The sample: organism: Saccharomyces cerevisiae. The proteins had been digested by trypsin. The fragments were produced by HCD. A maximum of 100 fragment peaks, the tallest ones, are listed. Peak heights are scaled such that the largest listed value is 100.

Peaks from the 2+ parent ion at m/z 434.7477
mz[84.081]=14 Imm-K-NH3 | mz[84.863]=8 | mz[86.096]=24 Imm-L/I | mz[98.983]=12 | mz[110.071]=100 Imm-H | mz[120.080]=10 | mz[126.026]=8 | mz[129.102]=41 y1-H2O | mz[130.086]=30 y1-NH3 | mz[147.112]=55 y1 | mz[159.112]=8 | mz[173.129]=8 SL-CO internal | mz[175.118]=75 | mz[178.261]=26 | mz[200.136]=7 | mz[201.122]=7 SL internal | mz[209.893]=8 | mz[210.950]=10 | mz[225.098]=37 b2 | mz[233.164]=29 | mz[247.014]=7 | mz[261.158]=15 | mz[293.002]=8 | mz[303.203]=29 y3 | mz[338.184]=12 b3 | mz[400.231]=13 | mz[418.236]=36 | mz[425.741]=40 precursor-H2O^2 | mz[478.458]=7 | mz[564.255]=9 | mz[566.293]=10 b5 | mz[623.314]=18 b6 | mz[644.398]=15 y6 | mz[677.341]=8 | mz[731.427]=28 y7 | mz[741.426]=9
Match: HSLLN(deam)GVK
Certainty: very strong
Formula: C38H65N11O12 | Calculated mass: 867.4814 Da | Intensity explained: 60% | Bonds covered: 6 of 7 | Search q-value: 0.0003 | Precursor neutral mass: 867.481 Da